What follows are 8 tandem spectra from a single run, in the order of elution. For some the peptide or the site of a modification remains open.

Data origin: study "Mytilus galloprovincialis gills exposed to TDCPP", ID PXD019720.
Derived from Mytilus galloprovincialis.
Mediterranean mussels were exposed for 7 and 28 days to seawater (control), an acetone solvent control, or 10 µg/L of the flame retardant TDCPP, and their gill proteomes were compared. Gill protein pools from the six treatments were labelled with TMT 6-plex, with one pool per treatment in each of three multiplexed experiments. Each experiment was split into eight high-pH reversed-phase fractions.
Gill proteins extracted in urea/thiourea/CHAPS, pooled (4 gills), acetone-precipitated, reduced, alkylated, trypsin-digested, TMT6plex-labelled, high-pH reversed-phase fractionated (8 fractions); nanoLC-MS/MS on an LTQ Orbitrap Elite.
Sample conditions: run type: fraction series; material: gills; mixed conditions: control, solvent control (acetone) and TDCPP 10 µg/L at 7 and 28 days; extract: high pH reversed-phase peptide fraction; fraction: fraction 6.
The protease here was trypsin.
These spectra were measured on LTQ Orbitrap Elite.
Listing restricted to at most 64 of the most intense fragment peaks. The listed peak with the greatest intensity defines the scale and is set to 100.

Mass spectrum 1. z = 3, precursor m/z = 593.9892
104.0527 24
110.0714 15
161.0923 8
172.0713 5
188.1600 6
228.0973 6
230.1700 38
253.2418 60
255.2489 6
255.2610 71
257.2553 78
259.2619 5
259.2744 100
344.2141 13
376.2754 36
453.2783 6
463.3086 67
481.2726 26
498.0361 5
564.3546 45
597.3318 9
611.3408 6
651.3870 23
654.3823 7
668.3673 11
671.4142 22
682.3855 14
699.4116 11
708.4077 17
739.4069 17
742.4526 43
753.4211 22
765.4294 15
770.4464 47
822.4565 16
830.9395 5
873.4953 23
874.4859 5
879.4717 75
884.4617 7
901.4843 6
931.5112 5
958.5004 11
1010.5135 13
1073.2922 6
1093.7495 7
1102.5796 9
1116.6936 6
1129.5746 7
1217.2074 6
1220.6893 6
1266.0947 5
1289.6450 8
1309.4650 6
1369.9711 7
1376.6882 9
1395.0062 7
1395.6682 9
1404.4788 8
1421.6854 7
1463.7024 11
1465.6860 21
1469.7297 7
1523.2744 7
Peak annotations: y_1 +K[TMT6plex] (376.2754); y_2 +S (463.3086); y_3 +T (564.3546); y_4 +S (651.3870); y_5 +G (708.4077); y_6 +G (765.4294); y_7 +G (822.4565); y_8 +G (879.4717); y_9 +M (1010.5135); b_6 (699.4116); b_7 +A (770.4464); b_8 +M (901.4843); b_9 +G (958.5004); b_12 +GGG (1129.5746); b_5-NH3 (611.3408); b_6-NH3 (682.3855); b_7-NH3 (753.4211); b_8-NH3 (884.4617); a_6 (671.4142); a_7 (742.4526); a_8 (873.4953); internal GGG (172.0713); imm. M (104.0527); intact tag (230.1700)
Ranking: {"[TMT6plex]-GR[Methyl]GGGAAMGGGGSTSK[TMT6plex]": "favoured"}
Neutral mass: 1778.946 Da

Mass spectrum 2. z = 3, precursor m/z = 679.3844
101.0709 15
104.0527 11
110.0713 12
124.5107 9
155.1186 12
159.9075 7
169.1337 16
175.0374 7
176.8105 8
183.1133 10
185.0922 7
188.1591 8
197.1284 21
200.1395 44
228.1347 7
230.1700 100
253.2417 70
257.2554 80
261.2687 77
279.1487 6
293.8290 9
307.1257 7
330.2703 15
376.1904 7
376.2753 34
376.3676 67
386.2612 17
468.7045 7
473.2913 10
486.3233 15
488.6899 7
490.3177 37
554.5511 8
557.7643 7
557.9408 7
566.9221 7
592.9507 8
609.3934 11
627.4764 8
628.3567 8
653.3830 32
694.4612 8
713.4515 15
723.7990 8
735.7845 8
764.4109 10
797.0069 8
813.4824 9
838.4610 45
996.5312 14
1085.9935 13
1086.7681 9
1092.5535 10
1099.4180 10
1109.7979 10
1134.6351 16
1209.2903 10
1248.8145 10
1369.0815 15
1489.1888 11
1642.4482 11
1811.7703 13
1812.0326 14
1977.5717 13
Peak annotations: y_1 +K[TMT6plex] (376.2753); y_2 +N (490.3177); y_3 +Y (653.3830); y_5 +GQ (838.4610); y_7 +SA (996.5312); b_2 +NL (228.1347); b_4 +QK[TMT6plex] (713.4515); b_10(2+) (628.3567); y_2-NH3 (473.2913); y_4-NH3 (764.4109); a_2 (200.1395); imm. Q (101.0709); imm. M (104.0527); intact tag (230.1700)
Ranking: {"NLQK[TMT6plex]PVMSAGQYNK[TMT6plex]": "secure"}
Molecular formula: C84[13C]8H152N22[15N]2O25S
Error: +1.2 ppm
Neutral mass: 2035.131 Da
Residues whose order the peaks leave open: N1-L2, Q3-K4, P5-M7, S8-A9

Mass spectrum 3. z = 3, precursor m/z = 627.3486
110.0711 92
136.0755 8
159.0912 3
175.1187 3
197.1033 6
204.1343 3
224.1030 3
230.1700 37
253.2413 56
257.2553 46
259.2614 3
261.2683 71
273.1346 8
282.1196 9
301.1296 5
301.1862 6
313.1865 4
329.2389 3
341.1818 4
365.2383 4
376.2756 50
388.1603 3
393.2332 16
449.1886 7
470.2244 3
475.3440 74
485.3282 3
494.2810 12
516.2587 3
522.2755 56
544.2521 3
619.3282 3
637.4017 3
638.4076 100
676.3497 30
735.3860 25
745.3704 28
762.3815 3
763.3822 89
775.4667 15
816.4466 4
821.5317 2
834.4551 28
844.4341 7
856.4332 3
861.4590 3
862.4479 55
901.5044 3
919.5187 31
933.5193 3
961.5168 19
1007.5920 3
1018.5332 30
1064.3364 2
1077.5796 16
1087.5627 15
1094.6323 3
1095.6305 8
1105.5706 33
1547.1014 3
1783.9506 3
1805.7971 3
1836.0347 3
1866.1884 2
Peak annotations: y_1 +K[TMT6plex] (376.2756); y_2 +V (475.3440); y_3 +Y (638.4076); y_4 +H (775.4667); y_6 +GS (919.5187); b_1 +[TMT6plex]-Y (393.2332); b_2 +E (522.2755); b_3 +P (619.3282); b_4 +G (676.3497); b_5 +S (763.3822); b_6 +V (862.4479); b_7 +V (961.5168); b_8 +G (1018.5332); b_9 +S (1105.5706); y_6-H2O (901.5044); b_5-H2O (745.3704); b_6-H2O (844.4341); b_9-H2O (1087.5627); a_1 (365.2383); a_2 (494.2810); a_5 (735.3860); a_6 (834.4551); a_7 (933.5193); a_9 (1077.5796); internal HY-CO (273.1346); internal GSH (282.1196); internal HY (301.1296); internal PGSV (341.1818); internal SHY (388.1603); imm. H (110.0711); imm. Y (136.0755); intact tag (230.1700)
Ranking: {"[TMT6plex]-YEPGSVVGSHYVK[TMT6plex]": "favoured"}
Neutral mass: 1879.024 Da

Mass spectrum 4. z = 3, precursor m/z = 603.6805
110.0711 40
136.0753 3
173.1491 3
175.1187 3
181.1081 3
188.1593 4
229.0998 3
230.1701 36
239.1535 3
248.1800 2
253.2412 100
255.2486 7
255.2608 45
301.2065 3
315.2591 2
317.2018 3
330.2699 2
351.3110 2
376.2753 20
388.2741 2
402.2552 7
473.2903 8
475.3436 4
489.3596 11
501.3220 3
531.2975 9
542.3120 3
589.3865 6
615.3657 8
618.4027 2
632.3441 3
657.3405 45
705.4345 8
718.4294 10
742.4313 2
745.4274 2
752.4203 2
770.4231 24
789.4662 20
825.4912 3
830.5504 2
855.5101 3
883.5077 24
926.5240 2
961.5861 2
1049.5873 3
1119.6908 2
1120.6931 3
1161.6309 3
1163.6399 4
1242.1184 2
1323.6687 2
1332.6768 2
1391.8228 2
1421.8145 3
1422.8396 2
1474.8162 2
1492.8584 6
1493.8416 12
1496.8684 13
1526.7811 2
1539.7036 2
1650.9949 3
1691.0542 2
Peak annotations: y_1 +K[TMT6plex] (376.2753); y_2 +V (475.3436); y_3 +N (589.3865); y_4 +E (718.4294); y_5 +A (789.4662); y_6 +H (926.5240); b_1 +[TMT6plex]-A (301.2065); b_2 +T (402.2552); b_3 +A (473.2903); b_4 +S[Dehydrated] (542.3120); b_5 +D (657.3405); b_6 +L (770.4231); b_7 +L (883.5077); b_6-H2O (752.4203); a_6 (742.4313); a_7 (855.5101); imm. H (110.0711); intact tag (230.1701)
Ranking: {"[TMT6plex]-ATAS[Dehydrated]DLLHAENVK[TMT6plex]": "favoured", "[TMT6plex]-ATASD[Dehydrated]LLHAENVK[TMT6plex]": "outside chance"}
Neutral mass: 1808.020 Da

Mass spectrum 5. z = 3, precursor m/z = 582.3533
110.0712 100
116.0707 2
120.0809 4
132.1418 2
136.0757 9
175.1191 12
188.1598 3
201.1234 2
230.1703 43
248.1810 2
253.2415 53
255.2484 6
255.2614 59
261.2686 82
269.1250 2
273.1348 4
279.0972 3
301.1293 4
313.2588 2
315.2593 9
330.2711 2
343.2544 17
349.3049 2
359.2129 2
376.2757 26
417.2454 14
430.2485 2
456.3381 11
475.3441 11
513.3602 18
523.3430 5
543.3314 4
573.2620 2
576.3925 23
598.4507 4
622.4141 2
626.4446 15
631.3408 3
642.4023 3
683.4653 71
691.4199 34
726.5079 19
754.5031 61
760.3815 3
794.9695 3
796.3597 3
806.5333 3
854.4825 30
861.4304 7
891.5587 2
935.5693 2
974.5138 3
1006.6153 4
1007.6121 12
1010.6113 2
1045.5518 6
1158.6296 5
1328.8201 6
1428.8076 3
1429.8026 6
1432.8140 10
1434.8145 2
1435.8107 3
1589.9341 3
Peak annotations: y_1 +K[TMT6plex] (376.2757); y_2 +V (475.3441); y_3 +T (576.3925); y_4 +D (691.4199); y_5 +Y (854.4825); b_1 +[TMT6plex]-I (343.2544); b_2 +I (456.3381); b_3 +G (513.3602); b_4 +L (626.4446); b_5 +G (683.4653); b_6 +A (754.5031); b_7 +H (891.5587); y_6-NH3 (974.5138); y_7-NH3 (1045.5518); a_1 (315.2593); a_4 (598.4507); a_6 (726.5079); internal TV (201.1234); internal HY-CO (273.1348); internal YD (279.0972); internal HY (301.1293); imm. H (110.0712); imm. Y (136.0757); intact tag (230.1703)
Ranking: {"[TMT6plex]-IIGLGAHYDTVK[TMT6plex]": "probable"}
Molecular formula: C75[13C]8H135N17[15N]2O21
Error: +5.2 ppm
Neutral mass: 1744.038 Da
Residues whose order the peaks leave open: none

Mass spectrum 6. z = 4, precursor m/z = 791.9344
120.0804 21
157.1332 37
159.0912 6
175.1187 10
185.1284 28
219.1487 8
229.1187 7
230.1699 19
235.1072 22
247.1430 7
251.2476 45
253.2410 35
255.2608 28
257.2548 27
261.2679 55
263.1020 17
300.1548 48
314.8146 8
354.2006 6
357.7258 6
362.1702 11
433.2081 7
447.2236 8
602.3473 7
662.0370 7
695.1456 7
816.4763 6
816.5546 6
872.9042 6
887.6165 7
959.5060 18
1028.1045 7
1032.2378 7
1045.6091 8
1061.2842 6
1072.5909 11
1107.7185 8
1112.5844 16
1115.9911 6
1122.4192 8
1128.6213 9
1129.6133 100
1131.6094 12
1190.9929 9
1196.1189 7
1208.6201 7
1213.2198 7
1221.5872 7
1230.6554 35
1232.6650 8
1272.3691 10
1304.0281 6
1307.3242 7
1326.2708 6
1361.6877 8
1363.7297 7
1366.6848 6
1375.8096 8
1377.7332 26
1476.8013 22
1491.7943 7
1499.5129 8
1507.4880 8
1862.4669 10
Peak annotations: y_1 +R (175.1187); y_8 (1129.6133); y_9 +T (1230.6554); y_10 +F (1377.7332); y_11 +V (1476.8013); b_2 +AL (185.1284); b_3 +D (300.1548); b_4 +F (447.2236); b_19(2+) (1131.6094); y_8-NH3 (1112.5844); a_2 (157.1332); internal FV-CO (219.1487); internal LD (229.1187); internal DF-CO (235.1072); internal FV (247.1430); internal DF (263.1020); internal DFV (362.1702); internal DFVA (433.2081); imm. F (120.0804); intact tag (230.1699)
Ranking: {"ALDFVAPGNGK[TMT6plex]FELVFTPEGGK[TMT6plex]EQR": "probable"}
Molecular formula: C139[13C]8H228N34[15N]2O41
Error: +0.4 ppm
Neutral mass: 3163.708 Da
Residues whose order the peaks leave open: A1-L2, V5-L14, P18-E19, G20-Q24

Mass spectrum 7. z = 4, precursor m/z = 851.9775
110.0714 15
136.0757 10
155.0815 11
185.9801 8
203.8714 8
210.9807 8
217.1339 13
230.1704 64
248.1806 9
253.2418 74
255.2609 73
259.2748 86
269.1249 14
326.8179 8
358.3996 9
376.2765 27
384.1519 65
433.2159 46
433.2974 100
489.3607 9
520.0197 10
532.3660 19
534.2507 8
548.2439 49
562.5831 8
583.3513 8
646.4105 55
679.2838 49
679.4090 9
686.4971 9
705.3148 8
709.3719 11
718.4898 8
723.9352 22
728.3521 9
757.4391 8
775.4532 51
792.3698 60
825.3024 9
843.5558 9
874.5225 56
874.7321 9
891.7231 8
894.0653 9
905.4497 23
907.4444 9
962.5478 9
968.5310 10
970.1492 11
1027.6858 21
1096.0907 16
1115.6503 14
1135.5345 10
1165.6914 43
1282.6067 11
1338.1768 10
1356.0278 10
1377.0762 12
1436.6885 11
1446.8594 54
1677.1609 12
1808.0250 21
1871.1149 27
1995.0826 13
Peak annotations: y_1 +K[TMT6plex] (376.2765); y_2 +G (433.2974); y_3 +V (532.3660); y_4 +N (646.4105); y_5 +E (775.4532); y_6 +V (874.5225); y_9 +AGI (1115.6503); b_5 (709.3719); b_7 +VK[TMT6plex] (1165.6914); b_7(2+) (583.3513); b_10 +PAL (1446.8594); b_10(2+) (723.9352); b_13 +PYT (1808.0250); b_17(2+) (1096.0907); y_5-H2O (757.4391); internal PGN (269.1249); internal PGND (384.1519); imm. Y (136.0757); intact tag (230.1704)
Ranking: {"[TMT6plex]-SGTYAVK[TMT6plex]PALPYTPGNDVAGIVENVGK[TMT6plex]": "probable"}
Molecular formula: C146[13C]12H253N34[15N]3O45
Error: -4.4 ppm
Neutral mass: 3403.881 Da
Residues whose order the peaks leave open: S1-A5, V6-K7, P8-L10, P11-T13, P14-D17, A19-I21

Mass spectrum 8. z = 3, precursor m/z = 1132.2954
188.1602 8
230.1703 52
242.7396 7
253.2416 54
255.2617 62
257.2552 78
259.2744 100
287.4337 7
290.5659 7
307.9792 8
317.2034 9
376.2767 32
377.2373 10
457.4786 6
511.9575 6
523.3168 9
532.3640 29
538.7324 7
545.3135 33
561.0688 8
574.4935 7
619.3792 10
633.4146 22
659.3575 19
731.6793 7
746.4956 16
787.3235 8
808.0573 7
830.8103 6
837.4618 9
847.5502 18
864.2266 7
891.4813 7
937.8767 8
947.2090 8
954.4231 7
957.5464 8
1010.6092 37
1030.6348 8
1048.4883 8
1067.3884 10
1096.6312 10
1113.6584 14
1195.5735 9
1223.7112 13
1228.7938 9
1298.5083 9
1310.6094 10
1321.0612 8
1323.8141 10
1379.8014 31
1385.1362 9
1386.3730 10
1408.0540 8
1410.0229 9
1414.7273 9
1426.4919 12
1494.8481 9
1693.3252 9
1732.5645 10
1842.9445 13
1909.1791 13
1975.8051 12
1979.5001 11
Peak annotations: y_1 +K[TMT6plex] (376.2767); y_3 +GV (532.3640); y_4 +T (633.4146); y_5 +L (746.4956); y_6 +T (847.5502); y_7 +Y (1010.6092); y_9 +NV (1223.7112); y_11 +GV (1379.8014); y_12 +N[Deamidated] (1494.8481); b_1 +[TMT6plex]-S (317.2034); b_3 +LD (545.3135); b_4 +N (659.3575); b_6 +PK[TMT6plex] (1113.6584); b_8 +PI (1323.8141); b_6-NH3 (1096.6312); intact tag (230.1703)
Ranking: {"[TMT6plex]-SLDNPK[TMT6plex]PIVEFDSN[Deamidated]GVNVYTLTGVK[TMT6plex]": "probable"}
Molecular formula: C145[13C]12H251N32[15N]3O47
Error: +0.1 ppm
Neutral mass: 3393.864 Da
Residues whose order the peaks leave open: L2-D3, P5-K6, P7-I8, V9-S13, G15-V16, N17-V18, G23-V24